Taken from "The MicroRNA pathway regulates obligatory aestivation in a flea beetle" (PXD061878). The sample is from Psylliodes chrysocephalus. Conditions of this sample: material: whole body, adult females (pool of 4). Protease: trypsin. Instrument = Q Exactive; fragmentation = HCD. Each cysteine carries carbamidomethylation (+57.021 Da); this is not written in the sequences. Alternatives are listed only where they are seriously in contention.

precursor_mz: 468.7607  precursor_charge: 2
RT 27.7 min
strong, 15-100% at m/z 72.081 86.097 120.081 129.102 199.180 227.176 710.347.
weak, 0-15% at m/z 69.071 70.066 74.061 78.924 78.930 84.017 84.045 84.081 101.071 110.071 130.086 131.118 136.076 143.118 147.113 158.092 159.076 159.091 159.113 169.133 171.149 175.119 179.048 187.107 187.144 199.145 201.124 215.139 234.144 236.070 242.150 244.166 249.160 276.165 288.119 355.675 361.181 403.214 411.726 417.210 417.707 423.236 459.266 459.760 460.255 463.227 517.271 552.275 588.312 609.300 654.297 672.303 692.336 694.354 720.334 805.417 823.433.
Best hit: ILTGEFTR (0.99)
PTMs: none
Formula: C42H69N11O13
Calculated mass: 935.5076 Da
Precursor error: -0.8 ppm
Intensity explained: 66%
Cleavages seen: 7 of 7
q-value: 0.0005
Organism: Psylliodes chrysocephalus
Neutral mass: 935.507 Da
Residues the ladder does not order: none
Marked peaks: Imm-T 74.061, Imm-E-H2O 84.045, Imm-L/I 86.097, Imm-F 120.081, y1-NH3 158.092, int TG 159.076, y1 175.119, int LT-CO 187.144, a2 199.180, int LT 215.139, b2 227.176, y2 276.165, int TGE 288.119, y6^2 355.675, y7-H2O^2 403.214, y3 423.236, p-H2O^2 459.760, y4 552.275, y5 609.300, y6-H2O 692.336, y6 710.347, y7-H2O 805.417, y7 823.433